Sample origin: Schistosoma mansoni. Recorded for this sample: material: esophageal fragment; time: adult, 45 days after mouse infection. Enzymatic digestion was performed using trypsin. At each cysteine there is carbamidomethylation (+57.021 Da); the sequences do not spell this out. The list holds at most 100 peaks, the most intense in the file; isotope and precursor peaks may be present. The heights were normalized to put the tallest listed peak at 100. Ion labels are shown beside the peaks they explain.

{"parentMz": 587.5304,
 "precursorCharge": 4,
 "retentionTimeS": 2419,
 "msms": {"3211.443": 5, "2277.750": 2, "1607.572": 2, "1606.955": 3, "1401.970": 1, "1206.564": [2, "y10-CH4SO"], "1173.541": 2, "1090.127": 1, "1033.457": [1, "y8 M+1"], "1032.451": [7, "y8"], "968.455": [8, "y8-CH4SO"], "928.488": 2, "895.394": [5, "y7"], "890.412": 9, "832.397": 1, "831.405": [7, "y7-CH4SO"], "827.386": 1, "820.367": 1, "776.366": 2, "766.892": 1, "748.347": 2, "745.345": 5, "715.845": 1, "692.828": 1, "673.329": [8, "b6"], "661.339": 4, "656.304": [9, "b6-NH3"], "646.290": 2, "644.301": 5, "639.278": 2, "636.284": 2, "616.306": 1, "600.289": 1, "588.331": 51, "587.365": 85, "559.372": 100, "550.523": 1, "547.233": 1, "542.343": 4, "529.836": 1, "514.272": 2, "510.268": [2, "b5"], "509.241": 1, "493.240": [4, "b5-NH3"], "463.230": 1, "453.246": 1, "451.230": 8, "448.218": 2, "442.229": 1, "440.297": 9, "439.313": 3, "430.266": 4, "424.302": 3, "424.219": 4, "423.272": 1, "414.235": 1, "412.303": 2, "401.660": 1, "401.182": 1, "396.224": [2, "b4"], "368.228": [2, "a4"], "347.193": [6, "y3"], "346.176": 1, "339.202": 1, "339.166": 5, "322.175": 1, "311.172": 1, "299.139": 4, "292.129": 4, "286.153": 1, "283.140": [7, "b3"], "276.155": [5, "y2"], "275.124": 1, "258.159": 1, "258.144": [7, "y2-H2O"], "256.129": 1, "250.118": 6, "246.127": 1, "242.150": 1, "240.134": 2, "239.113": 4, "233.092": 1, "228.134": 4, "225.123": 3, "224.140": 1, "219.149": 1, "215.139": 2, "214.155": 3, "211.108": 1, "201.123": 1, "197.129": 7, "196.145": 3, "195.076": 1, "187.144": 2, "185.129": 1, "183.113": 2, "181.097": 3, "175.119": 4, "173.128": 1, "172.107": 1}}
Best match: GPQLNYYQLTHHM(+15.99)QCLAEK (confidence 0.90)
Elemental formula: C102H155N29O31S2 | Precursor mass error: +1.7 ppm | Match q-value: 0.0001 | Measured neutral mass: 2346.092 Da